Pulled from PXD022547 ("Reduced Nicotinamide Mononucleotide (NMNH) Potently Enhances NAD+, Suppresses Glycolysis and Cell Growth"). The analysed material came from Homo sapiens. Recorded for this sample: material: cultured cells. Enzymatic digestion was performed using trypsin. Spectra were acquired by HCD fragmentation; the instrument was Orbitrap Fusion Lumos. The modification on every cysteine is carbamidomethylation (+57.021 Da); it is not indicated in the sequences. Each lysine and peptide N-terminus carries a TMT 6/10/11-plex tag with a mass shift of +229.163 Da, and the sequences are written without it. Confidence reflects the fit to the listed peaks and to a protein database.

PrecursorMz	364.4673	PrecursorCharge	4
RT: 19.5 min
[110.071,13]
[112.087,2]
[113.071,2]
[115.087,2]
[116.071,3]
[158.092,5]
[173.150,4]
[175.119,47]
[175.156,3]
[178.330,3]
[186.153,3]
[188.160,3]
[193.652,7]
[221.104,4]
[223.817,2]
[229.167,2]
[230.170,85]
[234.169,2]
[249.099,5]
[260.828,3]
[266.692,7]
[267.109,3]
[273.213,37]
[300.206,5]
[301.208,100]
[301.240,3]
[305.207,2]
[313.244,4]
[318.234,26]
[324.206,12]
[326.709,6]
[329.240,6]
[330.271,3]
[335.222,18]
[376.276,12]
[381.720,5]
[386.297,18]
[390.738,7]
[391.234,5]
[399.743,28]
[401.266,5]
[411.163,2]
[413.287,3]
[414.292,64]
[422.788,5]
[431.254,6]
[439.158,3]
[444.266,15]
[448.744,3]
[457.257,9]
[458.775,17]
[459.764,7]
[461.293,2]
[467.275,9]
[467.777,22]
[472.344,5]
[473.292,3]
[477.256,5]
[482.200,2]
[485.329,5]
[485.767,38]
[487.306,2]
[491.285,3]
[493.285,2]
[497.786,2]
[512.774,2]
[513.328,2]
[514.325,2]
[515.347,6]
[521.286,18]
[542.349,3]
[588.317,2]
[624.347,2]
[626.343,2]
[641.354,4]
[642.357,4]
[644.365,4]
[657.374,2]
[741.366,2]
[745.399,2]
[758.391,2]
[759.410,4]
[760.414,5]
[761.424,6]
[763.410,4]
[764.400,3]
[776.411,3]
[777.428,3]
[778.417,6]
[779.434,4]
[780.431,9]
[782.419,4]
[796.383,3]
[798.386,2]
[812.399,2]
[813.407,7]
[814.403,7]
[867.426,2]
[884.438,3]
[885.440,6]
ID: AIAGDEHKR [very strong]
Modified residues: only the fixed ones; Formula: C57[13C]8H109N17[15N]2O18; Calculated monoisotopic mass: 1453.8407 Da; Share of listed intensity explained: 61%; Cleavages seen: 8 of 8; Protein: Serine/threonine-protein phosphatase 5 (PPP5C, P53041); Position in protein: 151-159
Peak assignments: y1 +R = 175.119, y2^2 +K = 266.692, y3^2 +H = 335.222, y3^3 = 223.817, y4^2 +E = 399.743, y5^2 +D = 457.257, y6^2 +G = 485.767, y7^2 +A = 521.286, b1 +A = 301.208, b2 +I = 414.292, b3 +A = 485.329, b4 +G = 542.349, b5 +D = 657.374, y1-NH3 = 158.092, y2-NH3 = 515.347, y3-NH3^2 = 326.709, y4-H2O^2 = 390.738, y4-NH3^2 = 391.234, y5-NH3^2 = 448.744, y6-NH3^2 = 477.256, y7-NH3^2 = 512.774, a1 = 273.213, a2 = 386.297, EH-H2O internal = 249.099, EH internal = 267.109, GDEH internal = 439.158, H immonium = 110.071, R-NH3 immonium = 112.087, intact tag = 230.170